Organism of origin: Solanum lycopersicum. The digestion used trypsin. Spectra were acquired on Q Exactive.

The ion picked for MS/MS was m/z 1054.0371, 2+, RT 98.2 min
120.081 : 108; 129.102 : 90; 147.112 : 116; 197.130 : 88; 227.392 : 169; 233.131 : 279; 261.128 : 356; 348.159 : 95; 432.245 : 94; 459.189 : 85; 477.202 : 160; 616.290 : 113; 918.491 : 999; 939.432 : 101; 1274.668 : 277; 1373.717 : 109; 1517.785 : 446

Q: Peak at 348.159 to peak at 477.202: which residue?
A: A gap of 129.043 fits glutamate (E), residue mass 129.043.

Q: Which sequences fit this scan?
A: M(+15.99)LSEIGSVENIPEFLEGVK
Certainty: confident

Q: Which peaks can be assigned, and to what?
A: 918.491 = y8, 1517.785 = y14, 261.128 = b2, 233.131 = a2, 1274.668 = y11, 477.202 = b4, 147.112 = y1, 1373.717 = y12, 120.081 = immonium F, 348.159 = b3, 432.245 = y4, 129.102 = y1-H2O, 197.130 = b2-CH4SO, 459.189 = b4-H2O

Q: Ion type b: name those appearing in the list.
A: b2, b3 and b4.

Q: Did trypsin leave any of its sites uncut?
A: No, none.

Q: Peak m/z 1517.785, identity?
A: mz=1517.785; ion=y14; description=the last 14 residues (GSVENIPEFLEGVK), charge 1+

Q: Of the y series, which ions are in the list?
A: y1, y4, y8, y11, y12 and y14.